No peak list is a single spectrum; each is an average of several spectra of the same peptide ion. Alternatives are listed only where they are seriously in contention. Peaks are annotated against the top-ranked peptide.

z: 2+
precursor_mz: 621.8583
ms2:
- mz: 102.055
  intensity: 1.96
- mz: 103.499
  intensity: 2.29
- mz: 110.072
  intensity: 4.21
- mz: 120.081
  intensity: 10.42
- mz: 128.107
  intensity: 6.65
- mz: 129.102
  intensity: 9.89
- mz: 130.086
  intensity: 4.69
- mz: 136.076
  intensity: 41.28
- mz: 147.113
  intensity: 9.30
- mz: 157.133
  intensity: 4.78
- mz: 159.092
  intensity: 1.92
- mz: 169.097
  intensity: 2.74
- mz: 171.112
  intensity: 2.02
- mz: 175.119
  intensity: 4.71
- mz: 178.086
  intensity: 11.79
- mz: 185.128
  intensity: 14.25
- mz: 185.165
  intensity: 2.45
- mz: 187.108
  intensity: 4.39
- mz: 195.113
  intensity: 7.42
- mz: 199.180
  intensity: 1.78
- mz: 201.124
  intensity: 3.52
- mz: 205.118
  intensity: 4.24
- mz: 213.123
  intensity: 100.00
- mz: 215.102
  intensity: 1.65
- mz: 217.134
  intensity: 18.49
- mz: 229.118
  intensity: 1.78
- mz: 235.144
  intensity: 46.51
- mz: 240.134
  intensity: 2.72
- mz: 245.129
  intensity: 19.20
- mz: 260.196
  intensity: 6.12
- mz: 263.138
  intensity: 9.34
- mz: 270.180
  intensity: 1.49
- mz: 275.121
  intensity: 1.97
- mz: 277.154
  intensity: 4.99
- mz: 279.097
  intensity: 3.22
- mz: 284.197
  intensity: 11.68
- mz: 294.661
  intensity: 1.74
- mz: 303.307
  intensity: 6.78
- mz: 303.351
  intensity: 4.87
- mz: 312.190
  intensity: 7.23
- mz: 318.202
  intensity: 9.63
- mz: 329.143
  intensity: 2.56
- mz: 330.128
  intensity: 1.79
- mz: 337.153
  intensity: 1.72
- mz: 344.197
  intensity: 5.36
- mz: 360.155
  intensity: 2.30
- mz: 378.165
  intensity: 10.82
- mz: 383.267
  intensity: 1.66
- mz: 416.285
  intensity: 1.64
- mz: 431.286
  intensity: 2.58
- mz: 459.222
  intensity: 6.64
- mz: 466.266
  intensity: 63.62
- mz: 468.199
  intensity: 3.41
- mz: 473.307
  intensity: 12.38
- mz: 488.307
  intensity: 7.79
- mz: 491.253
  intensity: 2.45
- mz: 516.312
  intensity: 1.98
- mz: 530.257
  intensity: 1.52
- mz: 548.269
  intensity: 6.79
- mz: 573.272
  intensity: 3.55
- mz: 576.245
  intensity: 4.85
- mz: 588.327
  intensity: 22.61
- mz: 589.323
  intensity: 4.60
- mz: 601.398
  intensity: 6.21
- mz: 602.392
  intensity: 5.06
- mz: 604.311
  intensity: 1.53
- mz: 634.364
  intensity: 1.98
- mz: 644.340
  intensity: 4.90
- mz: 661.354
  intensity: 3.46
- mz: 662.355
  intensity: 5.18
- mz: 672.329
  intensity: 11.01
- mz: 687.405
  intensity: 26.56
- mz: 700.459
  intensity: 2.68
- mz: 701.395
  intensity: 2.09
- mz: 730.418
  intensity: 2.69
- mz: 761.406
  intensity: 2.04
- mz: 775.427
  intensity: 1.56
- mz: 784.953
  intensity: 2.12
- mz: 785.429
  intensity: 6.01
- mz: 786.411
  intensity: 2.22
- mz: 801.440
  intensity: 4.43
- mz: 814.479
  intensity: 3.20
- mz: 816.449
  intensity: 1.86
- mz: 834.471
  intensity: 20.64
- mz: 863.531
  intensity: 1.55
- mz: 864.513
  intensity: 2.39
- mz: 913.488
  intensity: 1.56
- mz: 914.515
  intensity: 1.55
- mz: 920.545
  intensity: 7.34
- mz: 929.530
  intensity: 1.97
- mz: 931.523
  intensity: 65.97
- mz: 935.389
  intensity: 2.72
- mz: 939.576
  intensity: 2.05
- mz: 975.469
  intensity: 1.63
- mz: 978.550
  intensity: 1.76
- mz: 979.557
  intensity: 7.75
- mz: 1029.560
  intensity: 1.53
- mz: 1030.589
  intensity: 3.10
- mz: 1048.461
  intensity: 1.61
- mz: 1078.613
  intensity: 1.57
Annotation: 147.113: y1 +K, 260.196: y2 +I, 416.285: y4 +GV, 473.307: y5 +G, 588.327: y6 +D, 687.405: y7 +V, 834.471: y8 +F, 931.523: y9 +P, 466.266: y9^2, 1030.589: y10 +V, 213.123: b2 +(ac)-IG, 312.190: b3 +V, 129.102: y1-H2O, 130.086: y1-NH3, 816.449: y8-H2O, 195.113: b2-H2O, 128.107: a1, 185.128: a2, 284.197: a3, 187.108: VD-CO internal, 215.102: VD internal, 217.134: PF-CO internal, 245.129: PF internal, 270.180: GVI internal, 329.143: VDGG internal, 344.197: VPF internal, 459.222: PFVD internal, 573.272: PFVDGG internal, 120.081: immonium F, 589.323: y6 isotope
Proposed sequence: (ac)-IGVPFVDGGVIK
Certainty: 99%
Modified residues: acetylation on the N-terminus
Molecular formula: C59H95N13O16
Calculated mass: 1241.7020 Da
Explained intensity: 58%
Backbone bonds with an ion: 9 of 11
Organism: Escherichia coli
Order not fixed by the main ion series: I1-G2, G9-V10

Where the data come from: The origin of the sample is Escherichia coli. Precursor fragmentation: HCD.